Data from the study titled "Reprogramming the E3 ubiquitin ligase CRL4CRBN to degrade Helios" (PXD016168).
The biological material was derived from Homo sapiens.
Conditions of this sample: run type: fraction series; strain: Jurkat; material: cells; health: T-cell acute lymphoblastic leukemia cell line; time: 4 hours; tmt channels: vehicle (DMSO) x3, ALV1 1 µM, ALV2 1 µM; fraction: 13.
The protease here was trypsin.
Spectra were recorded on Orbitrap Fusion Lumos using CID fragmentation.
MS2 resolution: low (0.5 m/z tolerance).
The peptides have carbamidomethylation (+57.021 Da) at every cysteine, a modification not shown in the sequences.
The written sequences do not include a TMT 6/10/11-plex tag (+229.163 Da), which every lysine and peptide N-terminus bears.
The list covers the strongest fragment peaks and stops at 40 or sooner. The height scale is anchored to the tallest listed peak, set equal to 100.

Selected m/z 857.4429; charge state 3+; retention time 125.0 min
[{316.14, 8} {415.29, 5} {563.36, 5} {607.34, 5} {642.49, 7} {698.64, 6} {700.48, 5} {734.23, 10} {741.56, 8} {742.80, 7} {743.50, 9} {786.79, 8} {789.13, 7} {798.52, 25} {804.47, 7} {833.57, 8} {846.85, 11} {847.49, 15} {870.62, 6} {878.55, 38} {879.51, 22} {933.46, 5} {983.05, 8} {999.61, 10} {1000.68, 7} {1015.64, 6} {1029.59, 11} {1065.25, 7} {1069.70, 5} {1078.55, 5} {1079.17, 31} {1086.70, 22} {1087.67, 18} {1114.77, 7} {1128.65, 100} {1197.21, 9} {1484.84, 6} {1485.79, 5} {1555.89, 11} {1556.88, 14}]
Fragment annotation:
ion	m/z
y_2+	316.14
y_3+	415.29
b_4+	642.49
b_11-H2O++	698.64
b_12-H2O++ or y_14-H2O++	734.23
b_5+	741.56
y_15++	786.79
b_21+++	798.52
b_14++	846.85
b_6+	870.62
y_8+	878.55
y_8+ isotope	879.51
b_7+	999.61
b_7+ isotope	1000.68
y_9+	1015.64
y_20++	1065.25
b_19++	1078.55
b_8+ or y_10+	1086.70
y_21++	1114.77
b_13+	1555.89
Match: LVAEVEESPETAAHPGPIVVHC (confidence 0.99)
Mods: only the fixed ones | Theoretical neutral mass: 2569.3049 Da | Share of listed intensity explained: 45% | Bonds covered: 11 of 21 | From protein: Tyrosine-protein phosphatase non-receptor type 7 (PTPN7, P35236) | Location: 270-291 | Residues whose order the peaks leave open: A3-E4, S8-A13, P15-V19